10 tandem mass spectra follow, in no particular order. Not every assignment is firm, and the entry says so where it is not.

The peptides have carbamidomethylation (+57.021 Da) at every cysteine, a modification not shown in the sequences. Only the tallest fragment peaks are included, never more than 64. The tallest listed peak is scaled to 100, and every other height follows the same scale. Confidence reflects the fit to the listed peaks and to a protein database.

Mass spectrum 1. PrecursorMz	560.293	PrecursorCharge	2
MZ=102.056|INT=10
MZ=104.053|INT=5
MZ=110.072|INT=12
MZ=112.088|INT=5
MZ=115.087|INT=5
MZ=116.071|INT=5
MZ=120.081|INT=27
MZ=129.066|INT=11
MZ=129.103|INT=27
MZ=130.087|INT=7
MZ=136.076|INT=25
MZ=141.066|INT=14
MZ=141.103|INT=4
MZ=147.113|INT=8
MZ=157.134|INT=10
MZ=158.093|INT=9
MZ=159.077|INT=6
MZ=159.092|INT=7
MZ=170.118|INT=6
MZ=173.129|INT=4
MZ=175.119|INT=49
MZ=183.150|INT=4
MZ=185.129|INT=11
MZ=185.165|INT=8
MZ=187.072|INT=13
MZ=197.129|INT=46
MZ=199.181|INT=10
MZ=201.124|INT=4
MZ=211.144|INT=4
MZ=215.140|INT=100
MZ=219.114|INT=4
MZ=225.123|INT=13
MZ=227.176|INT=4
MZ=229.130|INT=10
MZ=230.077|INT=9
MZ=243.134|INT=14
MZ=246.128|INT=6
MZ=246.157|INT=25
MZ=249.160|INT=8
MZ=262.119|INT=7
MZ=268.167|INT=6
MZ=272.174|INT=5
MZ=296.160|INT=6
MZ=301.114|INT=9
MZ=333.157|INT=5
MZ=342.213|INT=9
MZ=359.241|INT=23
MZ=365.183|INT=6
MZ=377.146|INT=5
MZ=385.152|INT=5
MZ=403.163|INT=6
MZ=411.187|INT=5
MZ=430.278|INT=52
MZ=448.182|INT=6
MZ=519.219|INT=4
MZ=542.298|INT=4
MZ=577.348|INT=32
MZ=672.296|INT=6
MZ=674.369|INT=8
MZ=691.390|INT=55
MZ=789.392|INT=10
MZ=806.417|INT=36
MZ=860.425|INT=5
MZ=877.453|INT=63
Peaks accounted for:
175.119	y1 +R
246.157	y2 +A
359.241	y3 +L
430.278	y4 +A
577.348	y5 +F
691.390	y6 +N
806.417	y7 +D
877.453	y8 +A
243.134	b2 +EL
158.093	y1-NH3
229.130	y2-NH3
342.213	y3-NH3
674.369	y6-NH3
789.392	y7-NH3
860.425	y8-NH3
225.123	b2-H2O
296.160	b3-H2O
411.187	b4-H2O
672.296	b6-H2O
102.056	a1
215.140	a2
157.134	internal-LA-CO
159.077	internal-AD-CO
185.129	internal-LA
187.072	internal-AD
219.114	internal-FA
230.077	internal-DN
262.119	internal-NF
301.114	internal-ADN
333.157	internal-NFA
377.146	internal-DNF
448.182	internal-ADNF
112.088	Imm-R-NH3
120.081	Imm-F
Candidate sequences:
1. ELADNFALAR (near certain)
Share of listed intensity explained: 71% | Organism: Neurospora crassa | Stretches of unproven order: E1-L2

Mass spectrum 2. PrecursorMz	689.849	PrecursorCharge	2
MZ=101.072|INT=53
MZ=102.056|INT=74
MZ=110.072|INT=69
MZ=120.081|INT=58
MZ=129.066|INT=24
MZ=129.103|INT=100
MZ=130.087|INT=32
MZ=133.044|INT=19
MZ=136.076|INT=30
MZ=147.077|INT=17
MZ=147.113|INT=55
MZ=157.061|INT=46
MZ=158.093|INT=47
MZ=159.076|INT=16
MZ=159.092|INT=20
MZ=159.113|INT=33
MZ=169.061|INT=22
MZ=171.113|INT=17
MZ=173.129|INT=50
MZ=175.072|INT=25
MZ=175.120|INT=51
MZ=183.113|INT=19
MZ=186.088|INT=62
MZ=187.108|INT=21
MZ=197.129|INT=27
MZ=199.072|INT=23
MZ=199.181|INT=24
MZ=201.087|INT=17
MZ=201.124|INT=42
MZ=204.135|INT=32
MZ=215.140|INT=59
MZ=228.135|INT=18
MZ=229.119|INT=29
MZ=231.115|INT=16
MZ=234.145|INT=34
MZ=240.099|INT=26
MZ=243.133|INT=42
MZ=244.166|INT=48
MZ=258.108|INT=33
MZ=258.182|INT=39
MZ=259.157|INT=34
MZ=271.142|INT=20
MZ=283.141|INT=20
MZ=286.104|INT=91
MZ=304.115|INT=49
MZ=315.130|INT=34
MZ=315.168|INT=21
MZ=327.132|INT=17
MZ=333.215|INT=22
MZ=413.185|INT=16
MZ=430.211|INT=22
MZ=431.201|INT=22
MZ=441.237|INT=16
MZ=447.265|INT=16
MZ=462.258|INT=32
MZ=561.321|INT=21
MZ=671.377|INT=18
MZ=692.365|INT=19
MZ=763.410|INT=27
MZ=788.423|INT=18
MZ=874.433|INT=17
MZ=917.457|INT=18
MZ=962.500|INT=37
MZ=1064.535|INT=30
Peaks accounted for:
175.120	y1 +R
788.423	y7
917.457	y8 +E
1064.535	y9 +F
187.108	b2 +SV
315.168	b3 +Q
158.093	y1-NH3
159.113	a2
101.072	Imm-Q
102.056	Imm-E
120.081	Imm-F
Candidate sequences:
1. SVQFENESLLGR (very likely)
Share of listed intensity explained: 20% | Organism: Neurospora crassa | Stretches of unproven order: S1-V2, N6-G11

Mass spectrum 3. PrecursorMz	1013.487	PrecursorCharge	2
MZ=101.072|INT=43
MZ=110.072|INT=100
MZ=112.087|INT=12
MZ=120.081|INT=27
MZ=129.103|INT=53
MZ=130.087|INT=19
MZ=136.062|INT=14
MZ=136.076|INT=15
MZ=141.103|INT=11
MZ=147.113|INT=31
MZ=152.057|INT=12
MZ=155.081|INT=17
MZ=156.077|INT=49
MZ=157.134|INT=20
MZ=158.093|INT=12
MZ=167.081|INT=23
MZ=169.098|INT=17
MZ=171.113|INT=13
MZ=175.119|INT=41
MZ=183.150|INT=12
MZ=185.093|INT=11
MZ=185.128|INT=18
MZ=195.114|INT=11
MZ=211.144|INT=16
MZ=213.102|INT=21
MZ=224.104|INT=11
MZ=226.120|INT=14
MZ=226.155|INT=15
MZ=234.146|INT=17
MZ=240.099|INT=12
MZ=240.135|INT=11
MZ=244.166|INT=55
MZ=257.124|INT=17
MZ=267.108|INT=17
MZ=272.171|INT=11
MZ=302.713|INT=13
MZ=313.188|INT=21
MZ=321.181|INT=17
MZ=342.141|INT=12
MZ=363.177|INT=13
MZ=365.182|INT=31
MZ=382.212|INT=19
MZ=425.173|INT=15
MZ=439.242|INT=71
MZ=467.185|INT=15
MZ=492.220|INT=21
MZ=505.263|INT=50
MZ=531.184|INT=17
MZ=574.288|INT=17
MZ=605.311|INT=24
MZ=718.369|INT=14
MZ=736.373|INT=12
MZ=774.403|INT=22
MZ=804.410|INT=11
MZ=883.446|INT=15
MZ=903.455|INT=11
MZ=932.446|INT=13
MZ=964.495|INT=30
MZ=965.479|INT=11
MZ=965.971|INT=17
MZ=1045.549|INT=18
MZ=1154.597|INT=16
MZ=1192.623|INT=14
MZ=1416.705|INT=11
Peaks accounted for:
147.113	y1 +K
234.146	y2 +S
321.181	y3 +S
505.263	y5 +PS
185.128	b2 +AL
313.188	b3 +Q
736.373	b7
883.446	b8 +F
1154.597	b11 +SAL
129.103	y1-H2O
130.087	y1-NH3
574.288	y6-H3PO4
774.403	y8-H3PO4
1045.549	y11-H3PO4
1192.623	y12-H3PO4
1416.705	y14-H3PO4
718.369	b7-H2O
804.410	b16-H3PO4²⁺
157.134	a2
964.495	precursor-H3PO4²⁺
101.072	Imm-Q
110.072	Imm-H
120.081	Imm-F
Candidate sequences:
1. ALQQASHFSALSIS(ph)PSSSK (very likely)
Share of listed intensity explained: 44% | Organism: Neurospora crassa | Stretches of unproven order: A1-L2, Q4-H7, S9-L11, S12-S14, P15-S16

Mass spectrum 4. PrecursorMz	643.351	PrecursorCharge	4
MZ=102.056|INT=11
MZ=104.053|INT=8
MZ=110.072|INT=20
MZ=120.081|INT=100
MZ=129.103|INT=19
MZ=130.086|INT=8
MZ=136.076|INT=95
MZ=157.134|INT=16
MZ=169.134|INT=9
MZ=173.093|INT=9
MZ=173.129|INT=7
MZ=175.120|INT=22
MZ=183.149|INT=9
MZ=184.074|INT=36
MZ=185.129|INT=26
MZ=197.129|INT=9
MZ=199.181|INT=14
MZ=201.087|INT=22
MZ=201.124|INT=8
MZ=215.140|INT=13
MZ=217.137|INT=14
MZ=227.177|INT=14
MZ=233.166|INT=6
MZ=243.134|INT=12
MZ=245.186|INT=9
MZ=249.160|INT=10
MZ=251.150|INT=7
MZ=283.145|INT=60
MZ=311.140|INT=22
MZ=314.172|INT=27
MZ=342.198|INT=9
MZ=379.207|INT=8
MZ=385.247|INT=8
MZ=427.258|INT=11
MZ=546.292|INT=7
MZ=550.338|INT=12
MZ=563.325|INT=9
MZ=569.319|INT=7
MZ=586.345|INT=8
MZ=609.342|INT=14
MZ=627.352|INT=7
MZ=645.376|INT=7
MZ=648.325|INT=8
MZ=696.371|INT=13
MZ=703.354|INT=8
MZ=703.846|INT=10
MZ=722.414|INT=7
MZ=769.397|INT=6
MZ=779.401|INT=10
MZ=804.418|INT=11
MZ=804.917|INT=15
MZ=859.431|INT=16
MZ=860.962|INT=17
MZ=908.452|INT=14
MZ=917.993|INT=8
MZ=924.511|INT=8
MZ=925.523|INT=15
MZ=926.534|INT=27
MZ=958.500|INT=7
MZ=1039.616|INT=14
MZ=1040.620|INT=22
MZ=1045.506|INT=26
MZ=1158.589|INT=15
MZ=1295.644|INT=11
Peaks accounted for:
175.120	y1 +R
550.338	y4 +IVY
779.401	y6 +ND
908.452	y7 +E
1045.506	y8 +H
1158.589	y9 +L
1295.644	y10 +H
648.325	y10²⁺
804.418	y13²⁺ +AIQ
860.962	y14²⁺ +L
311.140	b2 +FY
703.354	y11-H2O²⁺
703.846	y11-NH3²⁺
283.145	a2
157.134	internal-IA-CO
173.093	internal-AE-CO
185.129	internal-IA
199.181	internal-LI-CO
201.087	internal-AE
215.140	internal-EL-CO
227.177	internal-LI
243.134	internal-EL
251.150	internal-HL
314.172	internal-IAE
379.207	internal-IQH
427.258	internal-IAEL
102.056	Imm-E
110.072	Imm-H
120.081	Imm-F
136.076	Imm-Y
804.917	y13²⁺ iso1
Candidate sequences:
1. FYIAELILAIQHLHENDIVYR (near certain)
Share of listed intensity explained: 64% | Organism: Neurospora crassa | Stretches of unproven order: F1-Y2, I3-I7, A9-Q11, N16-D17, I18-Y20

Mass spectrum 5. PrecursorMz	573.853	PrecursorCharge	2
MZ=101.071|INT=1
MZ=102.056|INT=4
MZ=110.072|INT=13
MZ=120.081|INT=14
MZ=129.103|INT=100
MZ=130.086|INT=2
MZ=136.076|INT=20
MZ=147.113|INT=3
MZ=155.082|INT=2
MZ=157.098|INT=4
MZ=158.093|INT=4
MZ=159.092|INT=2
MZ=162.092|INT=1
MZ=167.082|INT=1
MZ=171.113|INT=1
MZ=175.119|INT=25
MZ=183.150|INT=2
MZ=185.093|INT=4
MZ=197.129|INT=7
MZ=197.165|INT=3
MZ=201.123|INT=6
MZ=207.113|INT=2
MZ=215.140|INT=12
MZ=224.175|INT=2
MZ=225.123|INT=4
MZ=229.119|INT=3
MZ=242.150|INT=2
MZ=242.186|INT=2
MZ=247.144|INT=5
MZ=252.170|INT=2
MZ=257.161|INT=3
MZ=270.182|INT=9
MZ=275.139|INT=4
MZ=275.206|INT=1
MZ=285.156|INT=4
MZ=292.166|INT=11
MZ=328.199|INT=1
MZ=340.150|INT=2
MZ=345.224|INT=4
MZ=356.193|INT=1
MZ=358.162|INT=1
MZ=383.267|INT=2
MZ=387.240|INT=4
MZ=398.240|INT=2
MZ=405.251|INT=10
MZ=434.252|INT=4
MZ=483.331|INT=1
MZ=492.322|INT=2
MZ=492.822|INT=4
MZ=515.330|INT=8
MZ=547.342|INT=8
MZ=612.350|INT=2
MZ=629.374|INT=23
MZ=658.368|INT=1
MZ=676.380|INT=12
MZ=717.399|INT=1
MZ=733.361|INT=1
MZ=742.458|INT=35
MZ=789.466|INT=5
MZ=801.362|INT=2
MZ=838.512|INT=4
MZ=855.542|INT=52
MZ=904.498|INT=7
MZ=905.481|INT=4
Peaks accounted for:
175.119	y1 +R
345.224	y3 +AV
515.330	y5 +GL
629.374	y6 +N
742.458	y7 +L
855.542	y8 +L
492.322	y9²⁺ +K
292.166	b2 +YK
405.251	b3 +L
158.093	y1-NH3
257.161	y2-NH3
328.199	y3-NH3
612.350	y6-NH3
838.512	y8-NH3
275.139	b2-NH3
387.240	b3-H2O
171.113	internal-GL
242.150	internal-GLA
242.186	internal-KL
285.156	internal-LNG
356.193	internal-NGLA
398.240	internal-LLNG
136.076	Imm-Y
Candidate sequences:
1. YKLLNGLAVR (near certain)
Share of listed intensity explained: 46% | Organism: Neurospora crassa | Stretches of unproven order: G6-L7, A8-V9

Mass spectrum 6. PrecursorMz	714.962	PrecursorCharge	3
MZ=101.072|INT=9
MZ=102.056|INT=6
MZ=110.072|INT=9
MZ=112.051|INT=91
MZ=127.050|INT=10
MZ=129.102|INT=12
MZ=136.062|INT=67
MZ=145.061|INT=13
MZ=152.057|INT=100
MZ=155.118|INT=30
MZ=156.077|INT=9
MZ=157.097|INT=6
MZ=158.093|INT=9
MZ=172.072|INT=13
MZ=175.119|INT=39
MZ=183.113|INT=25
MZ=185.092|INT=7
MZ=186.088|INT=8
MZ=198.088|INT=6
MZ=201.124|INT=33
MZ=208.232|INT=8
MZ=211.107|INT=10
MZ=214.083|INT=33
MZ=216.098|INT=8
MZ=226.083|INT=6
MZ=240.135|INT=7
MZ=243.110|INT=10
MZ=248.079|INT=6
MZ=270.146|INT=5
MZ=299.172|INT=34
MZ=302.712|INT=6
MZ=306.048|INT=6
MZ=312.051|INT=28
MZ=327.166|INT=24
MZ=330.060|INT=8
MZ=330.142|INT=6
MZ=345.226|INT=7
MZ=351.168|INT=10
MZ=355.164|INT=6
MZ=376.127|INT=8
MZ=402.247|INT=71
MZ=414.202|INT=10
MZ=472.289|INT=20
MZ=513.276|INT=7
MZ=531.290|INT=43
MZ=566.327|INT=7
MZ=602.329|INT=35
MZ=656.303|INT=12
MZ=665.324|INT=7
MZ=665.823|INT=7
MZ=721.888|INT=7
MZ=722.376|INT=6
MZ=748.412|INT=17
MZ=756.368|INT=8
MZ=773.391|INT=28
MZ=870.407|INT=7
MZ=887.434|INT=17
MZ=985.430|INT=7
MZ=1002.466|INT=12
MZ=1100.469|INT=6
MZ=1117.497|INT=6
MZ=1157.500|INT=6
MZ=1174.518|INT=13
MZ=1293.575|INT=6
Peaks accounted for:
175.119	y1 +R
345.226	y3 +GL
402.247	y4 +G
531.290	y5 +E
602.329	y6 +A
773.391	y8 +GN
887.434	y9 +N
1002.466	y10 +D
1117.497	y11 +D
1174.518	y12 +G
145.061	b2 +SG
158.093	y1-NH3
513.276	y5-H2O
756.368	y8-NH3
870.407	y9-NH3
985.430	y10-NH3
1100.469	y11-NH3
127.050	b2-H2O
214.083	b3-H3PO4
327.166	b4-H3PO4
414.202	b5-H3PO4
656.303	b8-H3PO4
243.110	internal-GGQ
330.142	internal-SGGQ
101.072	Imm-Q
102.056	Imm-E
Candidate sequences:
1. SGS(ph)ISGGQNTGDDNGNAEGGLR (toss-up)
2. SGSIS(ph)GGQNTGDDNGNAEGGLR (long shot)
3. S(ph)GSISGGQNTGDDNGNAEGGLR (long shot)
4. SGSISGGQNT(ph)GDDNGNAEGGLR (long shot)
Too few site-determining ions to place the modification firmly.
Organism: Neurospora crassa

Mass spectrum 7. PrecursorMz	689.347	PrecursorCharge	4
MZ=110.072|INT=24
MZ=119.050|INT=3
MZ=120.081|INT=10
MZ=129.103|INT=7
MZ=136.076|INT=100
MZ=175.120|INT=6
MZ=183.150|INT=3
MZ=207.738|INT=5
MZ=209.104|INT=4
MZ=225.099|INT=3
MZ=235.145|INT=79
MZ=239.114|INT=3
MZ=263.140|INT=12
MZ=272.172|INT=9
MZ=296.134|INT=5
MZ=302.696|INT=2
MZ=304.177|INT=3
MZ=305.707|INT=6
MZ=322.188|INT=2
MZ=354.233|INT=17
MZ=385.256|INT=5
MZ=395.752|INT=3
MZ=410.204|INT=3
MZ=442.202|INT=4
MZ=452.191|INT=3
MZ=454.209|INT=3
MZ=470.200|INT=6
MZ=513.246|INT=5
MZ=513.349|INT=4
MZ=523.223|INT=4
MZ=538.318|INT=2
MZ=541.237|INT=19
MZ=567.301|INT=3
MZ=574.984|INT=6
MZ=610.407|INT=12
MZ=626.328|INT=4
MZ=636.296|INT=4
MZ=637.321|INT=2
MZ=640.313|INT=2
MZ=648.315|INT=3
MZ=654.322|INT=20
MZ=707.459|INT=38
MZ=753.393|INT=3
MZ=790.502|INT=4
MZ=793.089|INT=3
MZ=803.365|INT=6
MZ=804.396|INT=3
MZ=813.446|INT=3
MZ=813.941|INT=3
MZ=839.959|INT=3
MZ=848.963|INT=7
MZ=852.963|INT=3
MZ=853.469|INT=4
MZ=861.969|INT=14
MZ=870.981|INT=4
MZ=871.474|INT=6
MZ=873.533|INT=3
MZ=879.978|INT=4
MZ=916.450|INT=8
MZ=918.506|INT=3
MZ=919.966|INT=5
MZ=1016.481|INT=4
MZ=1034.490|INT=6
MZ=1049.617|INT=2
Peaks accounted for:
175.120	y1 +R
272.172	y2 +P
385.256	y3 +L
513.349	y4 +K
610.407	y5 +P
305.707	y5²⁺
707.459	y6 +P
354.233	y6²⁺
919.966	y16²⁺
263.140	b2 +YV
803.365	b8
916.450	b9 +L
790.502	y7-H3PO4
395.752	y7-H3PO4²⁺
870.981	y16-H3PO4²⁺
654.322	b13-H2O²⁺
235.145	a2
209.104	internal-HA
225.099	internal-SH
239.114	internal-TH
296.134	internal-SHA
322.188	internal-HAL
410.204	internal-PPTN
454.209	internal-TNTH
648.315	internal-PPTNTH
110.072	Imm-H
136.076	Imm-Y
Candidate sequences:
1. YVSGTSHALPPTNTHTTTT(ph)PPKLPR (very likely)
Share of listed intensity explained: 70% | Organism: Neurospora crassa | Stretches of unproven order: Y1-V2, S3-A8, P10-T19

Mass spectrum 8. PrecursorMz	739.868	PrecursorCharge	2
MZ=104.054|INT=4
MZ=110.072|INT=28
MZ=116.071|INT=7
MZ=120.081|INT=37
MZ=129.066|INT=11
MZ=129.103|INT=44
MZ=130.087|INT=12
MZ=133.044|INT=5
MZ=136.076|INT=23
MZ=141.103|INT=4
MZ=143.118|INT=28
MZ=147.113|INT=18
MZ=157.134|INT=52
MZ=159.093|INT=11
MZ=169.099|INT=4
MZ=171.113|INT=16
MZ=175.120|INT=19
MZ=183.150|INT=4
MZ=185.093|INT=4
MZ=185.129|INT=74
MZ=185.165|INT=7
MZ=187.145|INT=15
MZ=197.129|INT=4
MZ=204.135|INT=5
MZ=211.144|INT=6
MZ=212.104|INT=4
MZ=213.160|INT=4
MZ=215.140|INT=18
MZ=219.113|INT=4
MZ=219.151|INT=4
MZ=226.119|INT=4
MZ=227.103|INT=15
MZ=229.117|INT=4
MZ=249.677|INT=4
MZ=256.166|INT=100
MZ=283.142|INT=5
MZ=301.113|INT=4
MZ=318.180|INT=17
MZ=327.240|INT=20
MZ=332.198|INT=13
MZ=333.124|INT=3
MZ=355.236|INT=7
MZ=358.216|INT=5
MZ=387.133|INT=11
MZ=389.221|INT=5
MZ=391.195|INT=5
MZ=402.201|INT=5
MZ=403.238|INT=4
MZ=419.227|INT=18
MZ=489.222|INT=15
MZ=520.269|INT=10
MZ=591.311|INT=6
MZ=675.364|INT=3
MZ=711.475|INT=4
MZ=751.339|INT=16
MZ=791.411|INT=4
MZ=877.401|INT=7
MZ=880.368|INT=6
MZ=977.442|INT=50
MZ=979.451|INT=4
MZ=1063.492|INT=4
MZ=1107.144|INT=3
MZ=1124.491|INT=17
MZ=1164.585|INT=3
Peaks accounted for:
147.113	y1 +K
204.135	y2 +G
318.180	y3 +N
419.227	y4 +T
520.269	y5 +T
591.311	y6 +A
751.339	y7 +C
880.368	y8 +E
977.442	y9 +P
489.222	y9²⁺
1124.491	y10 +F
185.129	b2 +AI
256.166	b3 +A
355.236	b4 +V
129.103	y1-H2O
130.087	y1-NH3
402.201	y4-NH3
157.134	a2
327.240	a4
143.118	internal-AV-CO
171.113	internal-AV
227.103	internal-PE
333.124	internal-CAT
387.133	internal-PEC
120.081	Imm-F
133.044	Imm-C(cam)
Candidate sequences:
1. AIAVFPECATTNGK (near certain)
Share of listed intensity explained: 69% | Organism: Neurospora crassa | Stretches of unproven order: A1-I2

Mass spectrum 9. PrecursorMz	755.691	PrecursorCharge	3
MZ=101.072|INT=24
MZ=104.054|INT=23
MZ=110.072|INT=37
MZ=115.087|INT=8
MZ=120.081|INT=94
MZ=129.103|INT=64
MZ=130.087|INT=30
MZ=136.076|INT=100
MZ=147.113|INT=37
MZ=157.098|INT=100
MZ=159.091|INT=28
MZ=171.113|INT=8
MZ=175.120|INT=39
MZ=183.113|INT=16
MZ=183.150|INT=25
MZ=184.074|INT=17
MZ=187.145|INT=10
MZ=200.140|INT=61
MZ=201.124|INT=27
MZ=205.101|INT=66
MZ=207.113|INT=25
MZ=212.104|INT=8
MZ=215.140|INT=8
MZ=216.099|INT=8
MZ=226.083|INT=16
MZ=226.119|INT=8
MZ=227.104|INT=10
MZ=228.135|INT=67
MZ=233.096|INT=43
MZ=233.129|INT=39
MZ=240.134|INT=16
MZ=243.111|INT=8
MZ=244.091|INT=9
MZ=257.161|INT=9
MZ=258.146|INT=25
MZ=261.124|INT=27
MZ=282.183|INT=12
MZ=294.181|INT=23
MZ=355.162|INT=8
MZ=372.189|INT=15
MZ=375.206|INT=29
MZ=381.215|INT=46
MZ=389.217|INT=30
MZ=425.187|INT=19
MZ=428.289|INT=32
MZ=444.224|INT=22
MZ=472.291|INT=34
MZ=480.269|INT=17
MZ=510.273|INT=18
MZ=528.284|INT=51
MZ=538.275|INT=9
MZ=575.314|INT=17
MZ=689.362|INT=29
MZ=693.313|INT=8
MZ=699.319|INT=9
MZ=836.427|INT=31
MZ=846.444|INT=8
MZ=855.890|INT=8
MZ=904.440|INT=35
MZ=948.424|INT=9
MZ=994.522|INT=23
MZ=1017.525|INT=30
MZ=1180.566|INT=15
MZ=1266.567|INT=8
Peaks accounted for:
147.113	y1 +K
389.217	y3 +NQ
575.314	y5 +SV
689.362	y6 +N
836.427	y7 +F
233.096	b2 +TM
699.319	b6
1266.567	b11
129.103	y1-H2O
130.087	y1-NH3
257.161	y2-H2O
258.146	y2-NH3
372.189	y3-NH3
205.101	a2
101.072	Imm-Q
104.054	Imm-M
110.072	Imm-H
120.081	Imm-F
136.076	Imm-Y
Candidate sequences:
1. TMLTDHPELNNYFNSVNQK (very likely)
Share of listed intensity explained: 40% | Organism: Neurospora crassa | Stretches of unproven order: T1-M2, L3-H6, P7-N11, S15-V16, N17-Q18

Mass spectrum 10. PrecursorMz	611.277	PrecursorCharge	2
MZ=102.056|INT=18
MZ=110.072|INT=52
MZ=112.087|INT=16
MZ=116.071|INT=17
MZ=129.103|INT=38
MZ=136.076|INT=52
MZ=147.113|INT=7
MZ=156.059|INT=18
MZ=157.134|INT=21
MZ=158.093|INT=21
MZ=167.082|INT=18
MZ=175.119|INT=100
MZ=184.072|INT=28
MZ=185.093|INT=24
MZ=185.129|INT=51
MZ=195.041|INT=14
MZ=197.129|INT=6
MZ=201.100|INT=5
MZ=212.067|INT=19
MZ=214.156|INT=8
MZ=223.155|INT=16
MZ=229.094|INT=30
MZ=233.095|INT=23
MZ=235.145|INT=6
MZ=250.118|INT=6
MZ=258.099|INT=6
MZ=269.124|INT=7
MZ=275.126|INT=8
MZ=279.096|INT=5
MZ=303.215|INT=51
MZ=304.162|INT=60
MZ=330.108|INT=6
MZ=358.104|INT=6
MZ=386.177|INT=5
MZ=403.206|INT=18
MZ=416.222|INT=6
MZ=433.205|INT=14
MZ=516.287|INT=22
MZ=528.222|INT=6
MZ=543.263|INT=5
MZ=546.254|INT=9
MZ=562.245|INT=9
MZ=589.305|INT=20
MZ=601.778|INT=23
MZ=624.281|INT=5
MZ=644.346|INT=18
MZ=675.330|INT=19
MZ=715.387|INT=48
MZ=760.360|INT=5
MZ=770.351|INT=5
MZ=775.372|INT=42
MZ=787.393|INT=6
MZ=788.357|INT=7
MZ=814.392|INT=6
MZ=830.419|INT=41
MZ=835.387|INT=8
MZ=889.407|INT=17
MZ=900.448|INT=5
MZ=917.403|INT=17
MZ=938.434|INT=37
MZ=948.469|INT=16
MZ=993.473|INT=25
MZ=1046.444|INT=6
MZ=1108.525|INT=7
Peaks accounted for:
175.119	y1 +R
403.206	y3 +NN
516.287	y4 +L
644.346	y5 +Q
715.387	y6 +A
830.419	y7 +D
993.473	y8 +Y
229.094	b2 +NN
158.093	y1-NH3
386.177	y3-NH3
212.067	b2-NH3
201.100	a2
112.087	Imm-R-NH3
136.076	Imm-Y
Candidate sequences:
1. NNYDAQLNNR (very likely)
Share of listed intensity explained: 34% | Organism: Neurospora crassa | Stretches of unproven order: none

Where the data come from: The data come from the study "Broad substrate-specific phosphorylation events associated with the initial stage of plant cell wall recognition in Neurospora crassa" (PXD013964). The sample originates from Neurospora crassa. Proteins were digested with trypsin. The mass spectrometer used for acquisition was Q Exactive.